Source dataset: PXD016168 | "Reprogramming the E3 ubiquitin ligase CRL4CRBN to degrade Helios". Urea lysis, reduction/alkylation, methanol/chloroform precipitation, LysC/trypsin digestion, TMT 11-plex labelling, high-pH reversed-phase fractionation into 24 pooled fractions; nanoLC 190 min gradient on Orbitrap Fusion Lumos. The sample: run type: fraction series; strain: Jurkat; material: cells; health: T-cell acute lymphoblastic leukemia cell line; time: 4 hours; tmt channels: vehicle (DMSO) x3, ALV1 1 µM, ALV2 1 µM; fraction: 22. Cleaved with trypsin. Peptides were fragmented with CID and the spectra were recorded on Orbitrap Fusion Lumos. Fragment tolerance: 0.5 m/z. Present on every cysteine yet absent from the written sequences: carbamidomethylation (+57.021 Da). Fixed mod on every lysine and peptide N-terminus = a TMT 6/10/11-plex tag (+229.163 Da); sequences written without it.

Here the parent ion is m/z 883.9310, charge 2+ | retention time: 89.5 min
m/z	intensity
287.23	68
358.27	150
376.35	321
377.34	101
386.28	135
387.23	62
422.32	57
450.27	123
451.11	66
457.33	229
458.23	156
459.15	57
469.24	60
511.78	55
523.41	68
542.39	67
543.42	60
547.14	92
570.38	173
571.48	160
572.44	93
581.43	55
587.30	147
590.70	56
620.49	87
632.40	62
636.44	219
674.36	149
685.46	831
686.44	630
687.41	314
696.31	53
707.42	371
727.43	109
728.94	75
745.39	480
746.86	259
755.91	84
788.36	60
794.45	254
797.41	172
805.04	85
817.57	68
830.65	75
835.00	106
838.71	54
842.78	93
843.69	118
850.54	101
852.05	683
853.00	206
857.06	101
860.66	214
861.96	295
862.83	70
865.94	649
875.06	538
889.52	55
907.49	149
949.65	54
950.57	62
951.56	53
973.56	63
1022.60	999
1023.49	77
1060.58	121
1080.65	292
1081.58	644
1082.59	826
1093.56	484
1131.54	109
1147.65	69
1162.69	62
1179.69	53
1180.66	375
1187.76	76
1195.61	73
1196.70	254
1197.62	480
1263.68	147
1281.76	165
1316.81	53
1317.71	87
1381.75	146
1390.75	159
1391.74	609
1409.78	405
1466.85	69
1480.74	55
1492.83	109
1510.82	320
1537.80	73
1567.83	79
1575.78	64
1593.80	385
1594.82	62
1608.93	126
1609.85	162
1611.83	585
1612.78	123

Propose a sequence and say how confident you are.
GYWASLDASTQTTH - high

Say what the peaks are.
b1: 287.23
y3: 358.27
a2: 422.32
b2: 450.27
y4-17: 469.24
y5-17: 570.38
y5: 587.30
b3: 636.44
y6: 674.36
b4: 707.42
y7-18: 727.43
y7: 745.39
b5: 794.45
parent-18^2: 875.06
b6-18: 889.52
b6: 907.49
y9: 973.56
b7: 1022.60
b7 iso1: 1023.49
y10: 1060.58
b8: 1093.56
y11: 1131.54
b9-18: 1162.69
b9: 1180.66
b10-18: 1263.68
b10: 1281.76
y12: 1317.71
a11: 1381.75
b11-18: 1391.74
b11: 1409.78
y13: 1480.74
b12-18: 1492.83
b12: 1510.82
b13-18: 1593.80
b13: 1611.83
b13 iso1: 1612.78

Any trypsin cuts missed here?
None present.

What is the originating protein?
Poly(rC)-binding protein 1 (PCBP1, Q15365), residues 269 to 282.

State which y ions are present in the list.
y3, y5, y6, y7, y9, y10, y11, y12 and y13.